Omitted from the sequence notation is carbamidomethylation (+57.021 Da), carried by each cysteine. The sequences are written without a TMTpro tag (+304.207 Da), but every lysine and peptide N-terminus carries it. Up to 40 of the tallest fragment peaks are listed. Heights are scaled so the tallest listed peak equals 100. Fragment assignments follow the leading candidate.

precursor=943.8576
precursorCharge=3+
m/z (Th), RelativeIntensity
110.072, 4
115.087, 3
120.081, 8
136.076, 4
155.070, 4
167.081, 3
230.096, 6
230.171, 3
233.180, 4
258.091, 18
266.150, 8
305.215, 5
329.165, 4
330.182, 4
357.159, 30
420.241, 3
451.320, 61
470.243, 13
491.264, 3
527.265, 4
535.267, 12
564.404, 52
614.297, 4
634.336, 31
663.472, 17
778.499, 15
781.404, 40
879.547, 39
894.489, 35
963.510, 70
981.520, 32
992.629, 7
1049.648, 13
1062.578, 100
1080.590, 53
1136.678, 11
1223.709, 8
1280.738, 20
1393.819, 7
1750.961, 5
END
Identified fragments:
y1 +K 451.320
y2 +I 564.404
y3 +V 663.472
y4 +D 778.499
y5 +T 879.547
y6 +I 992.629
y7 +G 1049.648
y8 +S 1136.678
y9 +S 1223.709
y10 +G 1280.738
y11 +L 1393.819
b1 +D 420.241
b2 +D 535.267
b3 +V 634.336
b4 +F 781.404
b5 +L 894.489
b6 +S 981.520
b7 +V 1080.590
b6-18 963.510
b7-18 1062.578
internal PC-28 230.096
internal PC 258.091
internal VPC 357.159
internal PCVL 470.243
internal PCVLG 527.265
internal PCVLGS 614.297
imm F 120.081
intact tag 305.215
Peptide candidates:
- DDVFLSVPCVLGSSGITDVIK (0.99)
Modified residues: only the fixed ones | Precursor error: +0.7 ppm | Share of listed intensity explained: 93% | Cleavages seen: 18 of 20 | Organism: Python bivittatus | Observed mass: 2828.551 Da

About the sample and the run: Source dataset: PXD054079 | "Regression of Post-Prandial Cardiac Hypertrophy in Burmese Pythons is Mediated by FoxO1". This sample is of Python bivittatus origin. Experimental condition: material: heart ventricle tissue; mixed: pooled feeding timepoints (TMT multiplex). Digestion enzyme: trypsin. Run on Q Exactive HF-X. Processing: isotope clusters collapsed and converted to charge 1; other peaks left as measured.